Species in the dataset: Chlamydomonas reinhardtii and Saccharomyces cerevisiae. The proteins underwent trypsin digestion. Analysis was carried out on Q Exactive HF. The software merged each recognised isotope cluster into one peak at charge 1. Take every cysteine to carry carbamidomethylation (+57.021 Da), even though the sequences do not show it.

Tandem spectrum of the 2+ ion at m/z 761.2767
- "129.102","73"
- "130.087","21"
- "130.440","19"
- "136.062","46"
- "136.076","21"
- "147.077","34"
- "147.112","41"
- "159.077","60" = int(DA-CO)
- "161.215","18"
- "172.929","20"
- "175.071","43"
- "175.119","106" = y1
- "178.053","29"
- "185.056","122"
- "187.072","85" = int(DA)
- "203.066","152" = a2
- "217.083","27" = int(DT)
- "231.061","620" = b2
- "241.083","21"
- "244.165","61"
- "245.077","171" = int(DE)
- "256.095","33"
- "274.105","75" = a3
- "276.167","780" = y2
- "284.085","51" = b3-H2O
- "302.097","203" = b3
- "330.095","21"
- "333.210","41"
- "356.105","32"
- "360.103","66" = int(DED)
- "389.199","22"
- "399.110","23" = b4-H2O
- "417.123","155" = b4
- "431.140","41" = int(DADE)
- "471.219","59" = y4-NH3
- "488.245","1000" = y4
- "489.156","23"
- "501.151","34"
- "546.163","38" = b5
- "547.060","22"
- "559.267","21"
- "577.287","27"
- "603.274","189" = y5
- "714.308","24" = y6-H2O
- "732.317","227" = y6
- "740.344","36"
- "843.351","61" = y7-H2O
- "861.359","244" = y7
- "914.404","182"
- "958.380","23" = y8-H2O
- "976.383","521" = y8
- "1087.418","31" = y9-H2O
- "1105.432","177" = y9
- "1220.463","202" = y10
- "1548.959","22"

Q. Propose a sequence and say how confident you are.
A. DDADEDEEDPDTR [very high, 99%]

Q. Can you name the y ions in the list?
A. y1, y2, y4, y5, y6, y7, y8, y9 and y10.

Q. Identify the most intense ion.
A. Assignment for m/z 488.245: y4, i.e. the last 4 residues (PDTR), charge 1+.

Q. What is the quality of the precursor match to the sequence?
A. Theory gives m/z 761.2766; the error is then +0.1 ppm.

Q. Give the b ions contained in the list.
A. b2, b3, b4 and b5.